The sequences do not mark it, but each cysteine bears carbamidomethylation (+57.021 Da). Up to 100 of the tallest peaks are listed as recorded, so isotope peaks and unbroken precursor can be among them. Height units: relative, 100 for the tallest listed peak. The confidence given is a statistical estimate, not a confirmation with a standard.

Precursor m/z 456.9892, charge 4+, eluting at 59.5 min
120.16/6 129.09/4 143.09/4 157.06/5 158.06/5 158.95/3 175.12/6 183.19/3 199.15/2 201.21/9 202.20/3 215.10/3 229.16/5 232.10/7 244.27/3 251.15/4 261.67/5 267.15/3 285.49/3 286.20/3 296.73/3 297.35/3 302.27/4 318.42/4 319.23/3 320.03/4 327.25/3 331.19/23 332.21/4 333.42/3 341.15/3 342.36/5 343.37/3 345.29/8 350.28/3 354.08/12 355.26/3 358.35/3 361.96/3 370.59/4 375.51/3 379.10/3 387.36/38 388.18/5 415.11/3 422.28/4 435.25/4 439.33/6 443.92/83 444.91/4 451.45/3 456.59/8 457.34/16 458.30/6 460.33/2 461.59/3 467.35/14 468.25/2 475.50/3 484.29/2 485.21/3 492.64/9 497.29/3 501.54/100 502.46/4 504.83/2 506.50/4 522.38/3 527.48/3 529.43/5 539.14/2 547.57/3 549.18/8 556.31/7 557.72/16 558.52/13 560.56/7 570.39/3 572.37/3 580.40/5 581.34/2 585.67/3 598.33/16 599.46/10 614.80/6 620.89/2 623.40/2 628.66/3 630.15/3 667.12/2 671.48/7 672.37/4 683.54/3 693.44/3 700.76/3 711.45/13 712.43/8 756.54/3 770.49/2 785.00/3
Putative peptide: SEHLMLLDLGRNDVGR - 99%
Chemical formula: C76H129N25O25S | Calculated mass: 1823.9312 Da | Precursor error: -1.9 ppm | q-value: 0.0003 | Protein: Anthranilate synthase component 1 (trpE, A0AAX3WET3) | Organism: Methylorubrum extorquens | Observed mass: 1823.928 Da | Order taken from the database: S1-H3, G10-D13
Annotated peaks: y9++ 501.54 | y8++ 443.92 | y7++ 387.36 | y3 331.19 | b5 598.33 | y10++ 557.72 | b4 467.35 | b6 711.45 | b3 354.08 | y2 232.10 | y1 175.12 | b3 isotope 355.26 | b4 isotope 468.25

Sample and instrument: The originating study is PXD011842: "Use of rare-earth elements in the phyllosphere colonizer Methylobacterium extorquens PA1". Sampled organism(s): Methylorubrum extorquens PA1. Recorded for this sample: strain: PA1; material: bacterial cells. Digestion protease: trypsin. Instrument and fragmentation method: Orbitrap Fusion, HCD. Fragment tolerance: 0.5 m/z.